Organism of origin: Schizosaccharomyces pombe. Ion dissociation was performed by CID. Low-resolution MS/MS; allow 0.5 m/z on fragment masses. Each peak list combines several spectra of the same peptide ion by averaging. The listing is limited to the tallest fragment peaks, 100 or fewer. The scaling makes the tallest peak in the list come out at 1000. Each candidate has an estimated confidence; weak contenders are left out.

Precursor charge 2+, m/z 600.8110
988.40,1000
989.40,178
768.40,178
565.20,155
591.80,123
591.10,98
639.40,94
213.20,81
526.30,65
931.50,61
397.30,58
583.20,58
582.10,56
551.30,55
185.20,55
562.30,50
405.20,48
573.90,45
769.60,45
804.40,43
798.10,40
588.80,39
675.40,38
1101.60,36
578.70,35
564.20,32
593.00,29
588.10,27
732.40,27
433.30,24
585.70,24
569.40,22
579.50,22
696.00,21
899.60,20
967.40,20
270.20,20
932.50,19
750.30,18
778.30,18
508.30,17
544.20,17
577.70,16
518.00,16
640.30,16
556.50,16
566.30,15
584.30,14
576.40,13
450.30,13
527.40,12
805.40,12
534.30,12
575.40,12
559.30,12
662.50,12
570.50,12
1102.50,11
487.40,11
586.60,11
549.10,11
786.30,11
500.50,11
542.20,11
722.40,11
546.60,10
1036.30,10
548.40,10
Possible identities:
* VLGYEIEYSK, probability 0.99
Modified residues: none | Molecular formula: C56H85N11O18 | Explained intensity: 68% | Backbone bonds with an ion: 8 of 9 | From protein: C-22 sterol desaturase ERG5 (erg5, O13820) | Residues: 19-28 | Species: Schizosaccharomyces pombe | Order not shown by the fragments: S9-K10
Fragment assignments:
mz,ion
185.20,a2
213.20,b2
397.30,y3
405.20,a4
433.30,b4
526.30,y4
527.40,y4 M+1
551.30,y9 2+
562.30,b5
591.80,precursor-H2O 2+
639.40,y5
640.30,y5 M+1
675.40,b6
768.40,y6
769.60,y6 M+1
804.40,b7
805.40,b7 M+1
931.50,y7
932.50,y7 M+1
967.40,b8
988.40,y8
989.40,y8 M+1
1101.60,y9
1102.50,y9 M+1